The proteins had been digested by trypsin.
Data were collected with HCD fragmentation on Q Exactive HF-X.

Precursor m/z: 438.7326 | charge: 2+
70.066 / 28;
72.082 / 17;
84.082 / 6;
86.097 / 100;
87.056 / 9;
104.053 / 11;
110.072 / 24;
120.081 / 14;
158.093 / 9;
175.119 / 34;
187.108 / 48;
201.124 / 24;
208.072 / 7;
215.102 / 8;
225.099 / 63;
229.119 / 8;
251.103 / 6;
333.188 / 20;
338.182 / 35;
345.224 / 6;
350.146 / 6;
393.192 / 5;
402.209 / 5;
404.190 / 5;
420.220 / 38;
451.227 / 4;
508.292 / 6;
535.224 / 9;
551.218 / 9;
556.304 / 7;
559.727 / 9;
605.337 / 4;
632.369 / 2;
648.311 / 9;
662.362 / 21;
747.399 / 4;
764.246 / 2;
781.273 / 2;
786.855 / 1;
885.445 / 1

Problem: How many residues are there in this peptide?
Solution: Its length is 8 residues.

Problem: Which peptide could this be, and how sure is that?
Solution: DVGPYGIR (confidence 99%)

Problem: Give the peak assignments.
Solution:
70.07,imm(P)
72.08,imm(V)
86.10,imm(L/I)
158.09,y1-NH3
175.12,y1
187.11,a2
215.10,b2
345.22,y3
508.29,y4
605.34,y5
662.36,y6

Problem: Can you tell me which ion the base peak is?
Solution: That peak, m/z 86.097, is imm(L/I): the immonium ion of leucine or isoleucine.